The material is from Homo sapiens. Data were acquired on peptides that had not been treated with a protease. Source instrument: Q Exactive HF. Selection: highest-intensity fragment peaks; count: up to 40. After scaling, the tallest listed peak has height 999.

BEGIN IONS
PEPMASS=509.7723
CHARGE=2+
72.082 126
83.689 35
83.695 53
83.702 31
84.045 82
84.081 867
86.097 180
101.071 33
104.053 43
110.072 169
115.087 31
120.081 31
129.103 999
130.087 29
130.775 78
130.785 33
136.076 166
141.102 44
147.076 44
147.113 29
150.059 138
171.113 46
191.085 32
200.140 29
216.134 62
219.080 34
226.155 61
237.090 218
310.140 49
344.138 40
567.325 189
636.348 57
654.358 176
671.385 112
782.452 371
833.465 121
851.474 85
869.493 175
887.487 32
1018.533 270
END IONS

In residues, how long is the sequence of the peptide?
The peptide has 9 residues.

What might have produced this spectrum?
APRIESKSM
Confidence: near certain, 99%
Could also be: none found

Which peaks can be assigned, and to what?
84.045 → immonium E-H2O
84.081 → immonium K-NH3
86.097 → immonium L/I
104.053 → immonium M
141.102 → a2
150.059 → y1
219.080 → y2-H2O
237.090 → y2
567.325 → b5
636.348 → b6-H2O
654.358 → b6
782.452 → b7
851.474 → b8-H2O
869.493 → b8
1018.533 → precursor

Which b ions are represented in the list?
b5, b6, b7 and b8.

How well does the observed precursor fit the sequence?
Error in ppm: +2.3 (calculated m/z 509.7711).